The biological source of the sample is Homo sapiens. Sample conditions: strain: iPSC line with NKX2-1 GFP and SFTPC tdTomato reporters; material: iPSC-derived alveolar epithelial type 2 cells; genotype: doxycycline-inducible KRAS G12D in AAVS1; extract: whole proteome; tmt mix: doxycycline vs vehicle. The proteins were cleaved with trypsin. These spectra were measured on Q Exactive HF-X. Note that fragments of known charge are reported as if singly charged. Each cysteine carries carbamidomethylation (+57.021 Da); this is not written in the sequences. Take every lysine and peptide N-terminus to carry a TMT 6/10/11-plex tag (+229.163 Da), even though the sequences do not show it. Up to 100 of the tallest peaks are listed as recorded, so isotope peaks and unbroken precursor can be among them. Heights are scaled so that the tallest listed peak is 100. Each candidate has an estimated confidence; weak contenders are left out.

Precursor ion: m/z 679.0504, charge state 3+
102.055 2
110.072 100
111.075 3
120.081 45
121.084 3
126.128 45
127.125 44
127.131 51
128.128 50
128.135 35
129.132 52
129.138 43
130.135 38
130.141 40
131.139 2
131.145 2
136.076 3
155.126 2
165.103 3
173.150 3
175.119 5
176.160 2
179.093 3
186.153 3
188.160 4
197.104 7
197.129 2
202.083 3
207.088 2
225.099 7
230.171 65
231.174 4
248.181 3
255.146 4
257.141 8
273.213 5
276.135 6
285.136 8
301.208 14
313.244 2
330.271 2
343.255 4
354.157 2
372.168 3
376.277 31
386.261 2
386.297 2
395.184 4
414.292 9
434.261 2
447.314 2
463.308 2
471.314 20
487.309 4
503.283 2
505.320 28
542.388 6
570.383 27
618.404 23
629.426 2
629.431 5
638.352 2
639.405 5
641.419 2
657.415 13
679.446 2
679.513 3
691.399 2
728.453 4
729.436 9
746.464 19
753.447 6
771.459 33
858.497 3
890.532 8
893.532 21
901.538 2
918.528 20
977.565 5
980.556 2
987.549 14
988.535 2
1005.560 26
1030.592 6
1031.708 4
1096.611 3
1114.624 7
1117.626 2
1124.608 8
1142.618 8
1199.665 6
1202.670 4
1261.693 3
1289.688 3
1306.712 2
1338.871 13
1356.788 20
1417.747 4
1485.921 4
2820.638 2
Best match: ALGVSNFSHFQIEK
Reliability: 0.99
Competing matches: none in contention
Molecular formula: C88[13C]8H149N21[15N]2O25
Calculated mass: 2034.1304 Da
Error: -0.5 ppm
Intensity explained: 88%
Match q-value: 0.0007
Species: Homo sapiens
Neutral mass: 2034.129 Da
What each peak is: {"110.072": "imm(H)", "230.171": "cleaved tag", "129.132": "tag reporter", "127.131": "tag reporter", "128.128": "tag reporter", "126.128": "tag reporter", "120.081": "imm(F)", "127.125": "tag reporter", "129.138": "tag reporter", "130.141": "tag reporter", "130.135": "tag reporter", "128.135": "tag reporter", "771.459": "b6", "376.277": "y1", "505.320": "y2", "570.383": "b4", "1005.560": "b8", "618.404": "y3", "893.532": "y5", "471.314": "b3", "918.528": "b7", "746.464": "y4", "987.549": "b8-18", "301.208": "b1", "657.415": "b5", "729.436": "y4-17", "414.292": "b2", "285.136": "internal HF", "1142.618": "b9", "257.141": "internal HF-28", "890.532": "a7", "1124.608": "b9-18", "225.099": "internal SH", "1114.624": "a9", "197.104": "internal SH-28", "542.388": "a4", "1030.592": "y6", "753.447": "b6-18", "276.135": "internal FQ", "639.405": "b5-18", "977.565": "a8", "273.213": "a1", "728.453": "y4-18", "231.174": "cleaved tag 13C", "1417.747": "b11", "487.309": "y2-18", "372.168": "internal FSH", "111.075": "imm(H) 13C", "1261.693": "a10", "202.083": "internal SN", "1289.688": "b10", "121.084": "imm(F) 13C", "386.297": "a2", "207.088": "internal SH-18", "131.139": "tag reporter", "354.157": "internal FSH-18", "102.055": "imm(E)", "1117.626": "y7", "988.535": "b8-17", "131.145": "tag reporter"}